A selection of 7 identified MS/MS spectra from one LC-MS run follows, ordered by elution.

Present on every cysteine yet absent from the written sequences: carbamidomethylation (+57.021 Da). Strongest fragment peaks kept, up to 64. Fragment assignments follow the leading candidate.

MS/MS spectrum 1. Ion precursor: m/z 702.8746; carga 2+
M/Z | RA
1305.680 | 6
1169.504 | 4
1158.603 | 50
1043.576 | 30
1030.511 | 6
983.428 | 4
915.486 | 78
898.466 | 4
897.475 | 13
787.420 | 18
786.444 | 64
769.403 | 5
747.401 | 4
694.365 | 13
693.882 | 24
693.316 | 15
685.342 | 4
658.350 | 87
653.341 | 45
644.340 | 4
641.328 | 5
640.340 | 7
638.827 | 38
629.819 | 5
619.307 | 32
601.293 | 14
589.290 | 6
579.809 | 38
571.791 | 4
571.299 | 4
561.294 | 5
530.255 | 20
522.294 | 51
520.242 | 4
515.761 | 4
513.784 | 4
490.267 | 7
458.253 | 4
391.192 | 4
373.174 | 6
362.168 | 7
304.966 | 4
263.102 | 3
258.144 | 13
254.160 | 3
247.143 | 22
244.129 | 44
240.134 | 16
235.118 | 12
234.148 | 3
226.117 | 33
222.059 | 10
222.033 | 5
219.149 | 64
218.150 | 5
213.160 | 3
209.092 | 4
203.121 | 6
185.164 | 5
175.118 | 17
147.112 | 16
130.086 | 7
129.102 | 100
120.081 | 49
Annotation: 147.112 = y1 | 561.294 = y4 | 658.350 = y5 | 786.444 = y6 | 915.486 = y7 | 1043.576 = y8 | 522.294 = y8^2 | 1158.603 = y9 | 579.809 = y9^2 | 1305.680 = y10 | 653.341 = y10^2 | 247.143 = b2 | 362.168 = b3 | 490.267 = b4 | 619.307 = b5 | 747.401 = b6 | 629.819 = b10^2 | 129.102 = y1-H2O | 130.086 = y1-NH3 | 258.144 = y2-H2O | 640.340 = y5-H2O | 641.328 = y5-NH3 | 897.475 = y7-H2O | 898.466 = y7-NH3 | 513.784 = y8-NH3^2 | 571.299 = y9-NH3^2 | 644.340 = y10-H2O^2 | 601.293 = b5-H2O | 219.149 = a2 | 694.365 = precursor-NH3^2 | 244.129 = internal DK | 254.160 = internal PR | 263.102 = internal FD | 520.242 = internal FDKE | 120.081 = imm F
Candidate: VFDKEKPREEK
Confidence: 99%
Share of listed intensity explained: 76%
Source protein: Intermembrane lipid transfer protein VPS13A (Vps13a, Q5H8C4)

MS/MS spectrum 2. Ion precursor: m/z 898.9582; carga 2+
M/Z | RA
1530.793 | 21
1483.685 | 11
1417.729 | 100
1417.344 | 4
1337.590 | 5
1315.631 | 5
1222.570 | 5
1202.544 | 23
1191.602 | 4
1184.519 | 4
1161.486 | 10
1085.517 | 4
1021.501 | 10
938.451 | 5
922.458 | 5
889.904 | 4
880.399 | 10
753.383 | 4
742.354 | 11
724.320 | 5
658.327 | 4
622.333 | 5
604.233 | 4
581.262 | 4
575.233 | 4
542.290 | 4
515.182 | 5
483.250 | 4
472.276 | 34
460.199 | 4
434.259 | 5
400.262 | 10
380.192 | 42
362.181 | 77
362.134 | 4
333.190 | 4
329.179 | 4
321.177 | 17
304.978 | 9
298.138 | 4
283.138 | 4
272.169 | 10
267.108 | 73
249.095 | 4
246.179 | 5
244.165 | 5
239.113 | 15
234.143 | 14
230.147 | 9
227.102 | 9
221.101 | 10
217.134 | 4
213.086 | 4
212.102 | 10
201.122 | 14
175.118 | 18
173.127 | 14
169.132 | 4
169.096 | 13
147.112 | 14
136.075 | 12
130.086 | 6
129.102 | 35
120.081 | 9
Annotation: 175.118 = y1 | 272.169 = y2 | 400.262 = y3 | 922.458 = y7 | 1417.729 = y12 | 1530.793 = y13 | 267.108 = b2 | 380.192 = b3 | 249.095 = b2-H2O | 362.181 = b3-H2O | 239.113 = a2 | 173.127 = internal VT-CO | 201.122 = internal VT | 227.102 = internal PE | 298.138 = internal PEA | 136.075 = imm Y
Candidate: HEIPEAVVTYEEKPR
Confidence: 90%
Share of listed intensity explained: 53%
Source protein: Dynein axonemal heavy chain 17 (Dnah17, Q69Z23)

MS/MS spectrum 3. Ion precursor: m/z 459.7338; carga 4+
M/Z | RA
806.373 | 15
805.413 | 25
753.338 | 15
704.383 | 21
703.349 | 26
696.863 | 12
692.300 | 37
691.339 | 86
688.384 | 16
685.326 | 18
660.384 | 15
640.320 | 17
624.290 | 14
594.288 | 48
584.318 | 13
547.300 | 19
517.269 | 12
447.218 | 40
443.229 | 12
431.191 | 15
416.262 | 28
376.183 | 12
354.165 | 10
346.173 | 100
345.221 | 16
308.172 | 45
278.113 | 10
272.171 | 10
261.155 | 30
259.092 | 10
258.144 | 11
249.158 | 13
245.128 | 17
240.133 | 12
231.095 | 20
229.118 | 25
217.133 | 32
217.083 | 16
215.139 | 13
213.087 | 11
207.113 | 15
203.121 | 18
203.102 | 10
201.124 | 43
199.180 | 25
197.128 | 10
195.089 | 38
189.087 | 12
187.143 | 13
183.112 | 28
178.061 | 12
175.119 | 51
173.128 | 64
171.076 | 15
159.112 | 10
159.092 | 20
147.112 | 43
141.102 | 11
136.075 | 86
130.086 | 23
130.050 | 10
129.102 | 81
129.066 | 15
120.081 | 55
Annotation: 147.112 = y1 | 624.290 = y5 | 753.338 = y6 | 308.172 = b3 | 584.318 = b5 | 129.102 = y1-H2O | 130.086 = y1-NH3 | 201.124 = y2-NH3 | 443.229 = y4-H2O | 136.075 = imm Y
Candidate: LGHIYLEEKEYENAK
Confidence: 90%
Share of listed intensity explained: 23%
Source protein: Cilia- and flagella-associated protein 70 (Cfap70, D3YVL2)

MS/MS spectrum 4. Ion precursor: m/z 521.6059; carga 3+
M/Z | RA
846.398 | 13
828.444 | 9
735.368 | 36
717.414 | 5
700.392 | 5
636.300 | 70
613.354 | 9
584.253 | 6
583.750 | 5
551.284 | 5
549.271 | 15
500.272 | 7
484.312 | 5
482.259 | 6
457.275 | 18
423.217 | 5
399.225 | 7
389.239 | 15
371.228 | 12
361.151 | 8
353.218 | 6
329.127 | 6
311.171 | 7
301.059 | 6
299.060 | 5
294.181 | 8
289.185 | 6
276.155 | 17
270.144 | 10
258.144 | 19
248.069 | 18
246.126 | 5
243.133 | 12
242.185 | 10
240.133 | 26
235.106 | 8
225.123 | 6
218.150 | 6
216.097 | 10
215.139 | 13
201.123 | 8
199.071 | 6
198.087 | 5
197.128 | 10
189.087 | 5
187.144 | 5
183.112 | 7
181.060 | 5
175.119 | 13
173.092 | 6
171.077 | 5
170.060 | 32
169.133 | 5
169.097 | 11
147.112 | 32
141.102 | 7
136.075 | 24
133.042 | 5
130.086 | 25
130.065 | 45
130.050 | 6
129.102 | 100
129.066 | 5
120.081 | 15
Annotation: 147.112 = y1 | 276.155 = y2 | 389.239 = y3 | 549.271 = y4 | 636.300 = y5 | 735.368 = y6 | 242.185 = b2 | 371.228 = b3 | 484.312 = b4 | 613.354 = b5 | 700.392 = b6 | 828.444 = b7 | 129.102 = y1-H2O | 130.086 = y1-NH3 | 258.144 = y2-H2O | 846.398 = y7-NH3 | 353.218 = b3-H2O | 361.151 = internal SCL | 500.272 = internal KELE | 133.042 = imm C(cam)
Candidate: LKELESQVSCLEK
Confidence: 99%
Share of listed intensity explained: 49%
Source protein: Ribosome-binding protein 1 (Rrbp1, Q99PL5)

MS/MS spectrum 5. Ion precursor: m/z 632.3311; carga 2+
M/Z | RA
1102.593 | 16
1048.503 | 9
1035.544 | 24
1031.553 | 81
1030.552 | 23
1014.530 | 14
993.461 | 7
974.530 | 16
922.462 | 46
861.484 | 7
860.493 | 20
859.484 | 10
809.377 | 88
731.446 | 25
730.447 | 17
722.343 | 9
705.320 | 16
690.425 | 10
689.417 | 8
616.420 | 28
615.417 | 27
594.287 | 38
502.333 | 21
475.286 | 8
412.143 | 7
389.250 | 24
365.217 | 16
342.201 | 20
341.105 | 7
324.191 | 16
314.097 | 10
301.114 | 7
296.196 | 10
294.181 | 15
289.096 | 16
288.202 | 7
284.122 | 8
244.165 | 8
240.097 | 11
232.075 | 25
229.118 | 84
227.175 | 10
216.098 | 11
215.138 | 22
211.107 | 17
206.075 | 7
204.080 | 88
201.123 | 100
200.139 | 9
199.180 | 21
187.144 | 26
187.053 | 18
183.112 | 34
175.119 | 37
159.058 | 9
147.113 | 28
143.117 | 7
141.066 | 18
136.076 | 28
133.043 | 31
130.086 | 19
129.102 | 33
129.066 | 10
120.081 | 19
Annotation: 147.113 = y1 | 294.181 = y2 | 365.217 = y3 | 594.287 = y6 | 722.343 = y7 | 809.377 = y8 | 922.462 = y9 | 1035.544 = y10 | 229.118 = b2 | 342.201 = b3 | 129.102 = y1-H2O | 130.086 = y1-NH3 | 705.320 = y7-NH3 | 211.107 = b2-H2O | 324.191 = b3-H2O | 201.123 = a2 | 301.114 = internal GGDA | 120.081 = imm F
Candidate: EVILSQGGDAFK
Confidence: 99%
Share of listed intensity explained: 41%
Source protein: Cilia- and flagella-associated protein 74 (Cfap74, Q3UY96)

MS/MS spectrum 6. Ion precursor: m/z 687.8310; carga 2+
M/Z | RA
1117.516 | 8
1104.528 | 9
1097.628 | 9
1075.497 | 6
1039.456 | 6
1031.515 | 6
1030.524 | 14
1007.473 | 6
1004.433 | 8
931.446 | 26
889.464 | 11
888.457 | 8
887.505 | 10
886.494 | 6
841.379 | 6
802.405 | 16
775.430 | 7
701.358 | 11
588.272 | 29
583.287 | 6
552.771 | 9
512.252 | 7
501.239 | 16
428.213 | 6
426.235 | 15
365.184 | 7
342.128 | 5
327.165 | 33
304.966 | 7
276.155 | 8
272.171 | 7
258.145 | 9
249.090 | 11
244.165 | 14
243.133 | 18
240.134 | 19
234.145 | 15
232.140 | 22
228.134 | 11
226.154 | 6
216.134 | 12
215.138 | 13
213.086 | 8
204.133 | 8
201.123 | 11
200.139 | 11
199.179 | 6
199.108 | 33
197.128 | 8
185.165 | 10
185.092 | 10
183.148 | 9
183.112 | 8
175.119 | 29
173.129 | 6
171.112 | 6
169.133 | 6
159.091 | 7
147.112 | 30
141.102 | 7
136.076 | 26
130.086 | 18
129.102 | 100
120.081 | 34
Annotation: 147.112 = y1 | 234.145 = y2 | 365.184 = y3 | 512.252 = y4 | 583.287 = y5 | 841.379 = y7 | 1004.433 = y8 | 1117.516 = y9 | 258.145 = b2 | 129.102 = y1-H2O | 130.086 = y1-NH3 | 216.134 = y2-H2O | 240.134 = b2-H2O | 120.081 = imm F | 136.076 = imm Y
Candidate: KELYEEAFMSK
Confidence: 99%
Share of listed intensity explained: 35%
Source protein: Four and a half LIM domains protein 5 (Fhl5, Q9WTX7)

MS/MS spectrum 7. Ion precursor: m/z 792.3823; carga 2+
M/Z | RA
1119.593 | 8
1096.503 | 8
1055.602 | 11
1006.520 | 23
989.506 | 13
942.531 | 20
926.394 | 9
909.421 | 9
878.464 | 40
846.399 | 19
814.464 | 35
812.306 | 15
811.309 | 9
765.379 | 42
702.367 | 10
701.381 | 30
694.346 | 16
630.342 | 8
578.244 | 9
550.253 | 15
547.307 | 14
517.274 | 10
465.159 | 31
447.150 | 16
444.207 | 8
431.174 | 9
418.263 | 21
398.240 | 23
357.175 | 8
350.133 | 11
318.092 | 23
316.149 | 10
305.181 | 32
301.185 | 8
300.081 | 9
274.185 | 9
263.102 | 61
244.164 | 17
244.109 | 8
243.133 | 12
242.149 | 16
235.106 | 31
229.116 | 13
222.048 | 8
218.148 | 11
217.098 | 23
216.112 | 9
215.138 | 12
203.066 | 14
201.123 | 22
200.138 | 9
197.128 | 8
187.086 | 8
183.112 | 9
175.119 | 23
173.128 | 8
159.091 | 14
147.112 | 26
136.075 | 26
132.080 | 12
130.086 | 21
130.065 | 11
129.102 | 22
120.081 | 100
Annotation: 147.112 = y1 | 218.148 = y2 | 305.181 = y3 | 418.263 = y4 | 547.307 = y5 | 694.346 = y6 | 765.379 = y7 | 878.464 = y8 | 1006.520 = y9 | 263.102 = b2 | 350.133 = b3 | 465.159 = b4 | 578.244 = b5 | 129.102 = y1-H2O | 130.086 = y1-NH3 | 200.138 = y2-H2O | 201.123 = y2-NH3 | 630.342 = y6-CH4SO | 701.381 = y7-CH4SO | 814.464 = y8-CH4SO | 1055.602 = y10-CH4SO | 447.150 = b4-H2O | 235.106 = a2 | 550.253 = a5 | 203.066 = internal DS | 215.138 = internal EL-CO | 229.116 = internal DL | 242.149 = internal LQ | 243.133 = internal EL | 300.081 = internal DSD-H2O | 316.149 = internal SDL | 318.092 = internal DSD | 357.175 = internal DLQ | 431.174 = internal DSDL | 444.207 = internal SDLQ | 120.081 = imm F
Candidate: FDSDLQLAM(ox)ELSAK
Confidence: 99%
Share of listed intensity explained: 69%
Source protein: Ankyrin repeat domain-containing protein 13A (Ankrd13a, Q80UP5)

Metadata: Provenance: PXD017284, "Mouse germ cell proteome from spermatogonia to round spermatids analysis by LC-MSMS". The sample was taken from Mus musculus. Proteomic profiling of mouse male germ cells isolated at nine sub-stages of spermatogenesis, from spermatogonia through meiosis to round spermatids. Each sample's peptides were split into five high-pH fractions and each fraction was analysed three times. The proteins had been digested by trypsin. The mass spectrometer used was Q Exactive HF, with HCD as the fragmentation method.